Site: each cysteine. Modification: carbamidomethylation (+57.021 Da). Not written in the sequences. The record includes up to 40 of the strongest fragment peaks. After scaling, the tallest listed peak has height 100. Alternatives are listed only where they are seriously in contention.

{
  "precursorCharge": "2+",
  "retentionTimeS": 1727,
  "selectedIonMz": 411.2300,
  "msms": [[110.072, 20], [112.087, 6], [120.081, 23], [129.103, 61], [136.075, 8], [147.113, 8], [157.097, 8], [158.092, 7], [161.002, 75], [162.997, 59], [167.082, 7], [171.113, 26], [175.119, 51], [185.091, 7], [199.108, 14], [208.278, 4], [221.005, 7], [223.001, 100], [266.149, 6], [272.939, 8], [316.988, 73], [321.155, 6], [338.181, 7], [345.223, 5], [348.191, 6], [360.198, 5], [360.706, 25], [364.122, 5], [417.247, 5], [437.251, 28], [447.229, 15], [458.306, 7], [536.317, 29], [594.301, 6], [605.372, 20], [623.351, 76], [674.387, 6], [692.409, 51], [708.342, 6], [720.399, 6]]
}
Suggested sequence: TPSVVYR
Certainty: 0.99
Precursor error: +1.4 ppm | Share of listed intensity explained: 32% | Source protein: HEAT repeat-containing protein 5A (HEATR5A, Q86XA9) | Measured neutral mass: 820.445 Da | Order not shown by the fragments: none
Peak identities: y1 (175.119) | y2 (338.181) | y3 (437.251) | y4 (536.317) | y5 (623.351) | y6 (720.399) | y6 2+ (360.706) | b2 (199.108) | y1-NH3 (158.092) | y2-NH3 (321.155) | a2 (171.113) | imm. R-NH3 (112.087) | imm. Y (136.075)

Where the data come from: Sample species: Homo sapiens. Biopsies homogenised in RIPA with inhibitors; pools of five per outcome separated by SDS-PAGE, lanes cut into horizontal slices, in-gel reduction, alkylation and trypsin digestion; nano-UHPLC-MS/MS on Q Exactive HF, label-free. Experimental condition: run type: fraction series; material: kidney cortex biopsy, pooled; fraction: gel slice 05. Proteins were cut into peptides with trypsin. The mass spectrometer used for acquisition was Q Exactive HF.